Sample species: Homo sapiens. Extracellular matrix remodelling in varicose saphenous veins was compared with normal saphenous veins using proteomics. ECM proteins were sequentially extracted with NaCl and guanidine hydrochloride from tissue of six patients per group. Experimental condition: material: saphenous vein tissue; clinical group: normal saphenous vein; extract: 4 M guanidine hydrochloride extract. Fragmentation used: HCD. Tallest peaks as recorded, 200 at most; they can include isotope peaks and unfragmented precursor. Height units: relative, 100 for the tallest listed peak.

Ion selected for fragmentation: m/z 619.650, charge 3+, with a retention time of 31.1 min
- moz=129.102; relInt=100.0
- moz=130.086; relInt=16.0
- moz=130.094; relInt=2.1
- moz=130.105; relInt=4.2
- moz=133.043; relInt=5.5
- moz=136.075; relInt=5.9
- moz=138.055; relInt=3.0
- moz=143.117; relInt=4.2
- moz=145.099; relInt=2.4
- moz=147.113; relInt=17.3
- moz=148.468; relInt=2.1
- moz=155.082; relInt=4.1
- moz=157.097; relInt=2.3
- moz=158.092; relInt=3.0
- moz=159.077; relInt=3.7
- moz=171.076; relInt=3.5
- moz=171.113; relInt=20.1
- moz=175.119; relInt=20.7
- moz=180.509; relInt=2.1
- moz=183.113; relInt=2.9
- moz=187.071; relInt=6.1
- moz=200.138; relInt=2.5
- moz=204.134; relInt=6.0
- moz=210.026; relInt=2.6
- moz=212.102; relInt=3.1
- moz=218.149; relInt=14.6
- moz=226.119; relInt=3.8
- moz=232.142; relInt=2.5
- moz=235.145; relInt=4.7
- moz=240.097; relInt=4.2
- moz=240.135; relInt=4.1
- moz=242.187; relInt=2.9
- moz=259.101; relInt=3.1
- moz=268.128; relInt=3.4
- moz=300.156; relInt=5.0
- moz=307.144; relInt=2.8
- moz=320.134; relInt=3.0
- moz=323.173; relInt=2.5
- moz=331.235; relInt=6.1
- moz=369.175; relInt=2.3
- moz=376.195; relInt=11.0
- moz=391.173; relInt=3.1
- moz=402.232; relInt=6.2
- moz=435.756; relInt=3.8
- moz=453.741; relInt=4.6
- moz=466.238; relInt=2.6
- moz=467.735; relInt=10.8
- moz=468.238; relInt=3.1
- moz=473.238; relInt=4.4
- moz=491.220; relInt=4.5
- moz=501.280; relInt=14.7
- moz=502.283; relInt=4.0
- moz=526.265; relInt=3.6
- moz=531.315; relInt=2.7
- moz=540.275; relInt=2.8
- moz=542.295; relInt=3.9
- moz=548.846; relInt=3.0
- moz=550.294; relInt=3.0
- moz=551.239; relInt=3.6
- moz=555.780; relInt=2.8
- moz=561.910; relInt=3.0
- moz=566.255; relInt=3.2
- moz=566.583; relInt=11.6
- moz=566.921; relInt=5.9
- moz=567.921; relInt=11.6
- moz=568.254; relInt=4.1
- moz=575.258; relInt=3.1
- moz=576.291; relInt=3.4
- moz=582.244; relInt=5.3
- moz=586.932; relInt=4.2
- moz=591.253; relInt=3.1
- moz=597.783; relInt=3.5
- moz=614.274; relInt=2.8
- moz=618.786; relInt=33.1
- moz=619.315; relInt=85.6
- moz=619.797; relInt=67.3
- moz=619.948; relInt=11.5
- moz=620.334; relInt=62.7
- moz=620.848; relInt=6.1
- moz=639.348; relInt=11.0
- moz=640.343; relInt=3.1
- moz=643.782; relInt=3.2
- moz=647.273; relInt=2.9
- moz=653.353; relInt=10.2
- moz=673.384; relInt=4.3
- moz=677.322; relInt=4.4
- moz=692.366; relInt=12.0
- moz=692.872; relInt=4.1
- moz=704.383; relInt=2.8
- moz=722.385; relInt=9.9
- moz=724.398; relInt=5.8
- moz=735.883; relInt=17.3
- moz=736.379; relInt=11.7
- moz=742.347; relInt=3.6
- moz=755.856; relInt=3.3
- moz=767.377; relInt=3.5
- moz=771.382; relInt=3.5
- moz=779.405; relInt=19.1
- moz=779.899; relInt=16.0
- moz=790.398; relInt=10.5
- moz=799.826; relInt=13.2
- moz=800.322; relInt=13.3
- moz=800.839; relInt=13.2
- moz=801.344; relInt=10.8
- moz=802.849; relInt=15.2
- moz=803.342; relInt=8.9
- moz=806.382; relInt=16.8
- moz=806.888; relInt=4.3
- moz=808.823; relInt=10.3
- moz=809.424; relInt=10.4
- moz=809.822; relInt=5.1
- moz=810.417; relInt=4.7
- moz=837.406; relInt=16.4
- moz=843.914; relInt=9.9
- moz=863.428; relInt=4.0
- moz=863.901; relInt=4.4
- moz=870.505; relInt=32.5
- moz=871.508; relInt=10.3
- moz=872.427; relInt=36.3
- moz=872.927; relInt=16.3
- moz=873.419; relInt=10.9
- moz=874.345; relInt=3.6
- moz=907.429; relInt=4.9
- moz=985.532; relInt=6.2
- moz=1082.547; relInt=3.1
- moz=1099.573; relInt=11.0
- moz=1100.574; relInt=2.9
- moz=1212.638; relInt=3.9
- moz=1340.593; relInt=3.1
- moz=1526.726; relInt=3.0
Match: IGESSGNLNDPNKEALAK
Match probability: 0.99
Modifications: none
Chemical formula: C77H129N23O30
Calculated monoisotopic mass: 1855.9276 Da
Intensity explained: 29%
Bonds covered: 11 of 17
Taxon: Homo sapiens
Neutral mass: 1855.928 Da
Stretches of unproven order: I1-G2, G6-L8, P11-K13, E14-A15
Assigned peaks:
129.102: y1-18
130.086: y1-17
130.105: y1-18 M+1
143.117: a2
147.113: y1
171.113: b2
200.138: y2-18
218.149: y2
300.156: b3
331.235: y3
369.175: b4-18
435.756: y8^2
531.315: y5
540.275: internal PNKEA
550.294: y10^2
692.366: y13^2
692.872: y13^2 M+1
735.883: y14^2
736.379: y14^2 M+1
779.405: y15^2
843.914: y16^2
863.428: y17-18^2
870.505: y8
871.508: y8 M+1
985.532: y9
1082.547: y10-17
1099.573: y10
1100.574: y10 M+1
1526.726: b15